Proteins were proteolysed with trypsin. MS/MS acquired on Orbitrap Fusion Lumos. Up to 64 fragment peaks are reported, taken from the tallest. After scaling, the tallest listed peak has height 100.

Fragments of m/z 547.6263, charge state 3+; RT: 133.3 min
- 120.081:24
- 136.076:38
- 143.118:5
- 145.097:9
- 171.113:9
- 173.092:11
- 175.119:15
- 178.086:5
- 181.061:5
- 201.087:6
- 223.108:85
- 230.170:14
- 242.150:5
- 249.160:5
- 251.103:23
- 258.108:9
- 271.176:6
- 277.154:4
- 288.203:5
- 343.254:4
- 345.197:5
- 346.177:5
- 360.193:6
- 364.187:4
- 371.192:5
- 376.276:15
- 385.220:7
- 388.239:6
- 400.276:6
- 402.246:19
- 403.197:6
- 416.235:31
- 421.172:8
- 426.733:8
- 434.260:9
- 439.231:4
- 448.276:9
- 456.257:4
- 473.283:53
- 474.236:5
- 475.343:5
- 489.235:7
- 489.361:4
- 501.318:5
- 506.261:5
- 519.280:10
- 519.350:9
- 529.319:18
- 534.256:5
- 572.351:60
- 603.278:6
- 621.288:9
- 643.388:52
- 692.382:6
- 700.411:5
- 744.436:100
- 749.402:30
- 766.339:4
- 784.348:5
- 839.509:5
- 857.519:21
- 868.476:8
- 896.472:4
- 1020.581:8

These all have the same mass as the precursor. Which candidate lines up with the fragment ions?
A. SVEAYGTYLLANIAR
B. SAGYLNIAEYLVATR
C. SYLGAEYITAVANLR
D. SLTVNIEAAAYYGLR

Option C. b and y ion matches: 2 for A, 1 for B, 13 for C and 2 for D.

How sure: 99%
Annotated peaks: 175.119 [y(1)+], 288.203 [y(2)+], 402.246 [y(3)+], 473.283 [y(4)+], 572.351 [y(5)+], 643.388 [y(6)+], 744.436 [y(7)+], 857.519 [y(8)+], 1020.581 [y(9)+], 251.103 [b(2)+], 364.187 [b(3)+], 621.288 [b(6)+], 784.348 [b(7)+], 271.176 [y(2)-NH3+], 385.220 [y(3)-NH3+], 456.257 [y(4)-NH3+], 839.509 [y(8)-H2O+], 346.177 [b(3)-H2O+], 403.197 [b(4)-H2O+], 474.236 [b(5)-H2O+], 603.278 [b(6)-H2O+], 766.339 [b(7)-H2O+], 223.108 [a(2)+], 143.118 [int. LG-CO], 145.097 [int. TA-CO], 171.113 [int. LG], 173.092 [int. TA], 201.087 [int. AE], 242.150 [int. LGA], 249.160 [int. YL-CO], 258.108 [int. GAE], 277.154 [int. YL], 371.192 [int. LGAE], 421.172 [int. GAEY], 136.076 [immonium Y]